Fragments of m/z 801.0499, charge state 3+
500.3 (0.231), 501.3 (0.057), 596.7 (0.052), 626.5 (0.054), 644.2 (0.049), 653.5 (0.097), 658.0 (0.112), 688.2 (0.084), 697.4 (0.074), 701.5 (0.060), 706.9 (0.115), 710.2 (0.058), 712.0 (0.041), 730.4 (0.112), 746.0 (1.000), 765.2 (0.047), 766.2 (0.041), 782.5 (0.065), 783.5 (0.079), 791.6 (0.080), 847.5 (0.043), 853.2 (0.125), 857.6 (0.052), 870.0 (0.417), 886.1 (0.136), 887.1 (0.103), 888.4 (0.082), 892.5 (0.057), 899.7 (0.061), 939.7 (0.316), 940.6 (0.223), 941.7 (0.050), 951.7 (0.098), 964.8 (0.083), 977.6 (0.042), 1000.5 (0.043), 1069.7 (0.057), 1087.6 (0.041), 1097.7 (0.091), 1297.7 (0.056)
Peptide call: VASPVTAASTDSPPVEFGGMPGGGGR, probability 90%
PTMs: none; Elemental formula: C102H161N29O36S; Precursor mass error: -4.2 ppm; Explained intensity: 28%; Bonds covered: 8 of 25; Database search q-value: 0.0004; Residues whose order the peaks leave open: V1-A7, S9-D11, P13-E16, F17-G18, P21-R26
Interpreted peaks: y6 at 500.3, y6 iso1 at 501.3, b7 at 626.5, y14²⁺ at 658.0, y8 at 688.2, b8 at 697.4, y15²⁺ at 701.5, y18²⁺ at 853.2, b19²⁺ at 886.1, y19²⁺ at 888.4, y10 at 892.5, b20²⁺ at 951.7, b11 at 1000.5, b12-H2O at 1069.7, b12 at 1087.6

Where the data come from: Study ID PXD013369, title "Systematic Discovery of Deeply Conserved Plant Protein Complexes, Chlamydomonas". Taxonomy: Chlamydomonas reinhardtii. Enzyme used for proteolysis: trypsin. Low-resolution MS/MS; allow 0.5 m/z on fragment masses.